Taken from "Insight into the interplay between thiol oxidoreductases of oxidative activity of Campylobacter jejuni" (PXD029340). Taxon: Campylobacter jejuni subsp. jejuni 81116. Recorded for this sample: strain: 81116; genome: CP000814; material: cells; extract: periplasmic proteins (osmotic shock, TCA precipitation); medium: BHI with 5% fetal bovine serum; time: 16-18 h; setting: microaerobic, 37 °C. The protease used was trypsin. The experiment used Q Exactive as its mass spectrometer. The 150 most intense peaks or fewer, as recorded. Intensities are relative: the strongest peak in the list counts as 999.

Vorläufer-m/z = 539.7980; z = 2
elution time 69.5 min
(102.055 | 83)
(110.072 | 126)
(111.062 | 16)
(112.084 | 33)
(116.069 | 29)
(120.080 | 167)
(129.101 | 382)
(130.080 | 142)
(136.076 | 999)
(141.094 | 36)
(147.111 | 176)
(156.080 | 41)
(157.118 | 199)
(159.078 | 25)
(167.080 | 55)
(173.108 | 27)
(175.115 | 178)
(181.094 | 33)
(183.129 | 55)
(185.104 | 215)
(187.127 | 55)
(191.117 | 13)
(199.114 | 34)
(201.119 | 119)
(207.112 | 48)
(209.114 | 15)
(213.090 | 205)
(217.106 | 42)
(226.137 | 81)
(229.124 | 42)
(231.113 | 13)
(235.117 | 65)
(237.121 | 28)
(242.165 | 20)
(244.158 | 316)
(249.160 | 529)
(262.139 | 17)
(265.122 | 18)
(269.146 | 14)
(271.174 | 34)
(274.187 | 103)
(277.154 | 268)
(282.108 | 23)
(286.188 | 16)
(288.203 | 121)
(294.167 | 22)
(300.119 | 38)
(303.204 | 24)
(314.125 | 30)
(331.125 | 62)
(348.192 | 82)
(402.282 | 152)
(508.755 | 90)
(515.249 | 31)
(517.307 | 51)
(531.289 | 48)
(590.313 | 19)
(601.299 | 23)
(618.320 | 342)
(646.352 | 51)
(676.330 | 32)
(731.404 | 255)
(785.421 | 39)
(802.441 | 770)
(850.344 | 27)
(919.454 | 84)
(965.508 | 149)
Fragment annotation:
288.203: y2
531.289: y4
618.320: y5
731.404: y6
802.441: y7
965.508: y8
277.154: b2
348.192: b3
271.174: y2-NH3
601.299: y5-NH3
785.421: y7-NH3
249.160: a2
331.125: internal-SNE
102.055: E immonium
136.076: Y immonium
Ranked matches: {"LYAISNEIR": "99%"}
Molecular formula: C48H79N13O15
Monoisotopic mass: 1077.5819 Da
Error: -0.4 ppm
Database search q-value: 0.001
Residues the ladder does not order: N6-E7, I8-R9